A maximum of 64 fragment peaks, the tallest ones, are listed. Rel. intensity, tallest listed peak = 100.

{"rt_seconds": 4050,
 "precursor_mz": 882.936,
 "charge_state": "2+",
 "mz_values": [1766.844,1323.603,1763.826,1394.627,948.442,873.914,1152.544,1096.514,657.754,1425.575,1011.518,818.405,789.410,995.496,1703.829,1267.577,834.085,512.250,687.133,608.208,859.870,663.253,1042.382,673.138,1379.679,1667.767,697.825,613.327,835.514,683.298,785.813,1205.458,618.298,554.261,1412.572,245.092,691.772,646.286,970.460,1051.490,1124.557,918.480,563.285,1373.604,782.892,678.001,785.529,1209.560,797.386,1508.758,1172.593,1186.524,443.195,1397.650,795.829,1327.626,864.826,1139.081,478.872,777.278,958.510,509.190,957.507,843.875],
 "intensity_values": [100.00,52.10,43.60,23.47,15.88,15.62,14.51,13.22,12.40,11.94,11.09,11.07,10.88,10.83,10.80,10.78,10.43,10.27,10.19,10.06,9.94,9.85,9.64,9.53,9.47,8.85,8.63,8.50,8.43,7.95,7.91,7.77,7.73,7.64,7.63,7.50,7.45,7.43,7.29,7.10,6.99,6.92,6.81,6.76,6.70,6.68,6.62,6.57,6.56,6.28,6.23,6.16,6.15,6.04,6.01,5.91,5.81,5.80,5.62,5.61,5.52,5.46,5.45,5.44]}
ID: GSLLAGGGGFGGGSLSGGGGSR [0.60]; alternatively anything else [0.40]
Assigned peaks: 948.44 [y12] | 1152.54 [y14] | 1209.56 [y15] | 1323.60 [y17] | 1394.63 [y18] | 697.83 [y18++] | 613.33 [b8] | 970.46 [b13-H2O] | 873.91 [p-H2O++]

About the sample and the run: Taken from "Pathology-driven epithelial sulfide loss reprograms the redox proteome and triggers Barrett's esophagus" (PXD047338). Source organism: Homo sapiens. Sample details: material: esophageal biopsy. The proteins were cleaved with trypsin. The instrument was timsTOF Pro 2.